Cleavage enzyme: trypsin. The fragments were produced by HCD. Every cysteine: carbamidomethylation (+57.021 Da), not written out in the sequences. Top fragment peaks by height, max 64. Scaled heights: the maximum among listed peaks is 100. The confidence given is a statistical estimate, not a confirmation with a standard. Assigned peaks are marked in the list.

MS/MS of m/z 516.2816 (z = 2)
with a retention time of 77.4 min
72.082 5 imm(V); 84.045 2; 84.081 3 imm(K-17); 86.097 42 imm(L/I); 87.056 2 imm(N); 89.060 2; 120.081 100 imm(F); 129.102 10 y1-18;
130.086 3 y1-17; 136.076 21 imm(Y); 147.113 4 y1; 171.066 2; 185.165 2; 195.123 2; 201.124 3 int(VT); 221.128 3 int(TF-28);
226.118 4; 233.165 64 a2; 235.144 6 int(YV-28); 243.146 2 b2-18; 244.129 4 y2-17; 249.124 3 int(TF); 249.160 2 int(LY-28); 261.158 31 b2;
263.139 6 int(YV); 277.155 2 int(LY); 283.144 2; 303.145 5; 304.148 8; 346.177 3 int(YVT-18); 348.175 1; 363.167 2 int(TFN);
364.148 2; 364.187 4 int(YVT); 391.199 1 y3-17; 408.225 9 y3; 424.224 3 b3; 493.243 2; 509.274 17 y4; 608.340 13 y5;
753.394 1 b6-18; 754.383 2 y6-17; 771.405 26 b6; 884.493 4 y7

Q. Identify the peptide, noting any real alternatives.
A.
  FLYVTFNK	firm

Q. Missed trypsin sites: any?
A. Missed sites: 0.

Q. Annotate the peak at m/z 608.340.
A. You are looking at y5 at m/z 608.340, which corresponds to the last 5 residues (VTFNK), charge 1+.

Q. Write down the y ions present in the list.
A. y1, y3, y4, y5 and y7.

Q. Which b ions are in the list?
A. b2, b3 and b6.